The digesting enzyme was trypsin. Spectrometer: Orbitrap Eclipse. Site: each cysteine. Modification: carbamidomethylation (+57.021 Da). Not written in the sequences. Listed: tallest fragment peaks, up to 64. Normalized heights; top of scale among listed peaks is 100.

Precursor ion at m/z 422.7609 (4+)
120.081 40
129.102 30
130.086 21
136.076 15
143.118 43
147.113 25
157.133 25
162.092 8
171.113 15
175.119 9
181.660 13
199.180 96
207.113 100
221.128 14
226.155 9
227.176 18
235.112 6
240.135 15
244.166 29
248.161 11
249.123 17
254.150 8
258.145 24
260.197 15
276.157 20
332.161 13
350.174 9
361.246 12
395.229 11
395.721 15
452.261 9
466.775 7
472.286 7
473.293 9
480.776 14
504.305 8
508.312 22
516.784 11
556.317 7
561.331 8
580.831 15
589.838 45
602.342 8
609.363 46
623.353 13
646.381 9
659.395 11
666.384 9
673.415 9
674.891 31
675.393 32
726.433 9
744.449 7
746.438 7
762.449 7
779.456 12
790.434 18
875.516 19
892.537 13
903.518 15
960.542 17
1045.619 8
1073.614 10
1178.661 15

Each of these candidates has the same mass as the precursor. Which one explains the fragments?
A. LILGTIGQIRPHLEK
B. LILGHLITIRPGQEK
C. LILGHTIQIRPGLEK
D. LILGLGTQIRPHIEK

Candidate D. Matched b and y ion counts: 8 for A, 5 for B, 5 for C and 11 for D.

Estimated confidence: 0.99
Peak identities: 129.102 = y1-H2O | 130.086 = y1-NH3 | 147.113 = y1 | 199.180 = a2 | 227.176 = b2 | 258.145 = y2-H2O | 276.157 = y2 | 504.305 = IRPH internal | 561.331 = y9(2+) | 580.831 = y10-H2O(2+) | 589.838 = y10(2+) | 623.353 = y5 | 646.381 = y11(2+) | 666.384 = y12-NH3(2+) | 674.891 = y12(2+) | 675.393 = y12(2+) M+1 | 779.456 = y6 | 875.516 = y7-NH3 | 892.537 = y7 | 1178.661 = y10